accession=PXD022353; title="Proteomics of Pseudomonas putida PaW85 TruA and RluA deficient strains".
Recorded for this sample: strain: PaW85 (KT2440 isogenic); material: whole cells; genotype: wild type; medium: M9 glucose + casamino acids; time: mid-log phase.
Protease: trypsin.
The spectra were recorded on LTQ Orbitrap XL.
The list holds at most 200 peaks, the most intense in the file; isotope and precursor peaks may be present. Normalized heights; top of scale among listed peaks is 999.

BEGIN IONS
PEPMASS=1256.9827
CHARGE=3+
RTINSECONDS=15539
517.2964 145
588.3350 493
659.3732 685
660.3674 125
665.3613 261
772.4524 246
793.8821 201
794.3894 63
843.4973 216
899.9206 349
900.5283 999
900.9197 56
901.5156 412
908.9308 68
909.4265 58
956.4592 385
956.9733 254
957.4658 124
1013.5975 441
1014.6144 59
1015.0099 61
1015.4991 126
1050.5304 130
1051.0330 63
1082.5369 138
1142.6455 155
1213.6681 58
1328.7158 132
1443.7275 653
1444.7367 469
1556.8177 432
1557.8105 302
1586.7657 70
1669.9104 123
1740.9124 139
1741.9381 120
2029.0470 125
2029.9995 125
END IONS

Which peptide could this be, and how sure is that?
HATELLGTMQGGYNIETLVALLDDAELGAIAAEQLK, 0.98

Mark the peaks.
m/z 517.30: y4
m/z 588.34: y5
m/z 659.37: y6
m/z 665.36: b6
m/z 772.45: y7
m/z 793.88: b15²⁺
m/z 794.39: b15²⁺ isotope
m/z 843.50: y8
m/z 899.92: b17-H2O²⁺
m/z 900.53: y9
m/z 908.93: b17²⁺
m/z 909.43: b17²⁺ isotope
m/z 956.46: b18-H2O²⁺
m/z 956.97: b18-NH3²⁺
m/z 1013.60: y10
m/z 1015.01: b19²⁺
m/z 1050.53: b20²⁺
m/z 1051.03: b20²⁺ isotope
m/z 1082.54: b10
m/z 1142.65: y11
m/z 1213.67: y12
m/z 1328.72: y13
m/z 1443.73: y14
m/z 1444.74: y14 isotope
m/z 1556.82: y15
m/z 1557.81: y15 isotope
m/z 1586.77: b15
m/z 1669.91: y16
m/z 1740.91: y17
m/z 2029.05: b19

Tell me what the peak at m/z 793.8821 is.
m/z 793.8821 = b15²⁺; the first 15 residues (HATELLGTMQGGYNI), charge 2+.

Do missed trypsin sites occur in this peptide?
Missed cleavages: none.